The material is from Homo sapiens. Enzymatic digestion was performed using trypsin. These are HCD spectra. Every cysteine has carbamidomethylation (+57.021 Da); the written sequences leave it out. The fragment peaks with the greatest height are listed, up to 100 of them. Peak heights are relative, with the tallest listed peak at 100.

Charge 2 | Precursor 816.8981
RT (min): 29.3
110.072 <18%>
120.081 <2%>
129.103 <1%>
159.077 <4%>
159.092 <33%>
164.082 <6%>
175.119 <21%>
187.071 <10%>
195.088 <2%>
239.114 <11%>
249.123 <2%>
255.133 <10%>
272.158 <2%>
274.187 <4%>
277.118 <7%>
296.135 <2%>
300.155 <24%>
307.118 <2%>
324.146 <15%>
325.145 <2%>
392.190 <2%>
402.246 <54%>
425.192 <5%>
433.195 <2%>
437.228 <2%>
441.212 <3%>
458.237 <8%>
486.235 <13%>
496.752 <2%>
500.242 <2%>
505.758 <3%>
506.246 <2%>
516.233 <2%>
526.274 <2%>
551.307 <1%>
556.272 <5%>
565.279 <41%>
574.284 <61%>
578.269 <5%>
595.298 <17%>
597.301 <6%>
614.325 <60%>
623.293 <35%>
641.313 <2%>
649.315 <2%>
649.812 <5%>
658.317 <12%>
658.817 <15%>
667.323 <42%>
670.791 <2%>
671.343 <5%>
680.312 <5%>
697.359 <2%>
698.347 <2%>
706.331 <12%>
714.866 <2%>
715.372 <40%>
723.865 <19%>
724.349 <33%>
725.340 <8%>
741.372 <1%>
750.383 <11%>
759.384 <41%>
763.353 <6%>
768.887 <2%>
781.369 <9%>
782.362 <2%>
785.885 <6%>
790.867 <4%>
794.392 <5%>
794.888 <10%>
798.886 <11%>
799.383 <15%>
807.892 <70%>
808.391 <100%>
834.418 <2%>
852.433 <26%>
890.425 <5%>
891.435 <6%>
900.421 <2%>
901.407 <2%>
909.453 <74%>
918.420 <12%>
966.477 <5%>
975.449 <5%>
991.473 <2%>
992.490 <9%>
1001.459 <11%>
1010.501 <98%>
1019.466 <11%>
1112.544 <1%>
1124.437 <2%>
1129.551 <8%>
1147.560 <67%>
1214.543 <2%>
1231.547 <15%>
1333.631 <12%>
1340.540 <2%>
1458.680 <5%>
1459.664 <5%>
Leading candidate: N[Deamidated]ALWHTGHTPDQVR (0.99)
Mods: deamidation on N1 | Calculated monoisotopic mass: 1631.7805 Da | Precursor error: +0.7 ppm | Bond coverage: 12 of 13 | Source protein: Thrombospondin-3 (THBS3, P49746) | Residues: 847-860 | Organism: Homo sapiens | Observed mass: 1631.782 Da | Order not fixed by the main ion series: P10-D11
What each peak is:
- Imm-H, 110.072
- a2, 159.077
- Imm-W, 159.092
- y1, 175.119
- b2, 187.071
- GH internal, 195.088
- HT internal, 239.114
- a3, 272.158
- y2, 274.187
- HTG internal, 296.135
- b3, 300.155
- WH internal, 324.146
- y3, 402.246
- WHT internal, 425.192
- HTGH internal, 433.195
- LWH internal, 437.228
- a4, 458.237
- b4, 486.235
- y9-18^2, 496.752
- y4-17, 500.242
- y9^2, 505.758
- y10-18^2, 565.279
- y10^2, 574.284
- a5, 595.298
- y5-17, 597.301
- y5, 614.325
- b5, 623.293
- y11-18^2, 658.317
- y11-18^2 iso1, 658.817
- y11^2, 667.323
- b12^2, 680.312
- y6-18, 697.359
- y6-17, 698.347
- b6-18, 706.331
- y12-18^2, 714.866
- y6, 715.372
- y12^2, 723.865
- y13-18^2, 750.383
- y13^2, 759.384
- b7-18, 763.353
- b7, 781.369
- p-18^2, 807.892
- p-17^2, 808.391
- y7-18, 834.418
- y7, 852.433
- a8, 890.425
- y8-18, 891.435
- y8, 909.453
- b8, 918.420
- a9, 991.473
- y9-18, 992.490
- b9-18, 1001.459
- y9, 1010.501
- b9, 1019.466
- y10-18, 1129.551
- y10, 1147.560
- b11, 1231.547
- y11, 1333.631
- b13, 1458.680